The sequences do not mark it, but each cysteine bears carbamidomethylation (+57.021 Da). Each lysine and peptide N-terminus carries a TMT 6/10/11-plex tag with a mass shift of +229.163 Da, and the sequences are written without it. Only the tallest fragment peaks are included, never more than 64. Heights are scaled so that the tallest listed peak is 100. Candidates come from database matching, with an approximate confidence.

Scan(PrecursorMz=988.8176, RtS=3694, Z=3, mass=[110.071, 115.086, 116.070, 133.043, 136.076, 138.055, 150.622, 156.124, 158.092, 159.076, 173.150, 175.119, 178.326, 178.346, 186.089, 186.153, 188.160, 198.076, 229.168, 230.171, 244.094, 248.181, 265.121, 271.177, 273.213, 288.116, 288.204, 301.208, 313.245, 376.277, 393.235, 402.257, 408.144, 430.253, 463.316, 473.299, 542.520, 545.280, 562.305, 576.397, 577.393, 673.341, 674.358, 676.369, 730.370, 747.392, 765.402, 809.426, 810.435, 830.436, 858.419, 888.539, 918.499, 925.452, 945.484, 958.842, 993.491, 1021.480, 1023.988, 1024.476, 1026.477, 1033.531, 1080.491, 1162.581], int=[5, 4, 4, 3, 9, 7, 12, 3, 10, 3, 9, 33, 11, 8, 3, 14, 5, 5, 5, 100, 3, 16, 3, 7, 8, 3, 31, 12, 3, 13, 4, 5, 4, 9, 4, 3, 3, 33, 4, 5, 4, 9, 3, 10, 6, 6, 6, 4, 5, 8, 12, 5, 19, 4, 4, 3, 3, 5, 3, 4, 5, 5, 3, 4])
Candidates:
  AEDQGQYTCKYEDLETSAELR, 99%
PTMs: only the fixed ones | Chemical formula: C120[13C]8H200N30[15N]2O46S | Calculated mass: 2963.4224 Da | Cleavages seen: 13 of 20 | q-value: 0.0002 | Species: Homo sapiens | Order not fixed by the main ion series: T8-Y11, L14-E15, T16-E19
Peak identities: 133.04 = Imm-C(cam), 136.08 = Imm-Y, 158.09 = y1-17, 159.08 = internal-SA, 175.12 = y1, 186.09 = internal-QG, 230.17 = cleaved tag, 244.09 = internal-DQ, 265.12 = internal-YT, 271.18 = y2-17, 273.21 = a1, 288.20 = y2, 301.21 = b1, 402.26 = a2, 408.14 = internal-YED, 430.25 = b2, 545.28 = b3, 673.34 = b4, 676.37 = y6, 730.37 = b5, 765.40 = internal-KYED, 858.42 = b6, 918.50 = y8, 993.49 = a7, 1021.48 = b7, 1023.99 = b13^2, 1033.53 = y9, 1162.58 = y10

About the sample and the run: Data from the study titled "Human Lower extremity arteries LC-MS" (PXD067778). The sample comes from Homo sapiens. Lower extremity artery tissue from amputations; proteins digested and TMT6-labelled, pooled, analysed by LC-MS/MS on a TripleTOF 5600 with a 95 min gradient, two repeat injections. Experimental condition: material: lower extremity artery. The digest was prepared with trypsin. The instrument was TripleTOF 5600, and the fragmentation method was HCD.